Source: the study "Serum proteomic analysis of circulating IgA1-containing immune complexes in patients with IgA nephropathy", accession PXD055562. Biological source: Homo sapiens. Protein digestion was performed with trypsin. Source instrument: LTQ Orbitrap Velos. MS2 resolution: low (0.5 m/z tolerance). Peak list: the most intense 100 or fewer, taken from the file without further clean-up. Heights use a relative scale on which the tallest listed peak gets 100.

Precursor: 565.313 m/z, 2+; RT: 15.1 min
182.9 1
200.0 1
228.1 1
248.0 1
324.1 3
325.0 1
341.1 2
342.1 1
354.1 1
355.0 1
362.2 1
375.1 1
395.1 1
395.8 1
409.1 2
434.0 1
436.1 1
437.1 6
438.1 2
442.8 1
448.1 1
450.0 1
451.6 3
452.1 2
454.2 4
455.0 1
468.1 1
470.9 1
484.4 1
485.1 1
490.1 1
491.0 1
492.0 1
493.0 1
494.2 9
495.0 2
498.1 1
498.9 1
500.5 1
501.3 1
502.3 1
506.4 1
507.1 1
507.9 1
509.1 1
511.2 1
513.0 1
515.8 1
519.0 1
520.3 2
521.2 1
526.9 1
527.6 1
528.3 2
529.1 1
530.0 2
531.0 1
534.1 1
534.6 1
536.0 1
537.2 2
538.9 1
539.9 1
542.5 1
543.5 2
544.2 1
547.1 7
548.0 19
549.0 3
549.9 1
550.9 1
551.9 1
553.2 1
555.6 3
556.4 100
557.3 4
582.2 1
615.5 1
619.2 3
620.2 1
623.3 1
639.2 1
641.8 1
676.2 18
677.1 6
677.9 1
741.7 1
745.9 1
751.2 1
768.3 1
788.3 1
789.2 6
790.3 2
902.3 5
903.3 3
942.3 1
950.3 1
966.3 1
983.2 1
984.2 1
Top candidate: QVLLGAGENTK
Assignment confidence: very high, 99%
Competing matches: none
Formula: C48H84N14O17
Theoretical neutral mass: 1128.6139 Da
Intensity explained: 70%
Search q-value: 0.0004
Protein's organism: Homo sapiens
Stretches of unproven order: Q1-V2, G7-K11
Assigned peaks:
ion	m/z
b3-NH3	324.1
b3	341.1
b4-NH3	437.1
b4-NH3 isotope	438.1
y9^2	451.6
b4	454.2
b4 isotope	455.0
b5-NH3	494.2
b5-NH3 isotope	495.0
y5	548.0
y5 isotope	549.0
prec-H2O^2	556.4
y6	619.2
y6 isotope	620.2
y7	676.2
y7 isotope	677.1
y8	789.2
y8 isotope	790.3
y9	902.3
y9 isotope	903.3